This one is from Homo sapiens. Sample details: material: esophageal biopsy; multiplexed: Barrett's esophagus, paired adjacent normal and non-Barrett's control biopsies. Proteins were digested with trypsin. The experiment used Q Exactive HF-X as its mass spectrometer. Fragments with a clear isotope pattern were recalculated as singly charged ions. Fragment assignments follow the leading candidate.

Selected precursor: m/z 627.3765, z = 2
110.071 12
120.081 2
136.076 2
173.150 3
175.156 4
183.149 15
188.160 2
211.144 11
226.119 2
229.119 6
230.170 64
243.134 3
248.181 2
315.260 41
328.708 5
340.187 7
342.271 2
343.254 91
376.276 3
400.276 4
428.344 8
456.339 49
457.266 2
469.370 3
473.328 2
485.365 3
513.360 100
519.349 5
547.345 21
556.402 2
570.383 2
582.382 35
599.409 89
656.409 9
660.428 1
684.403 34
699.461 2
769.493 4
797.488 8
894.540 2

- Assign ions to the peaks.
  - 457.266: y4
- 343.254: b1
- 400.276: b2
- 547.345: b3
- 684.403: b4
- 797.488: b5
- 894.540: b6
- 229.119: y2-H2O
- 315.260: a1
- 519.349: a3
- 656.409: a4
- 769.493: a5
- 340.187: internal PLE
- 110.071: imm(H)
- 120.081: imm(F)
- 230.170: tag ion

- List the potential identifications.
  [TMT6plex]-LGFHLPLEV [0.99]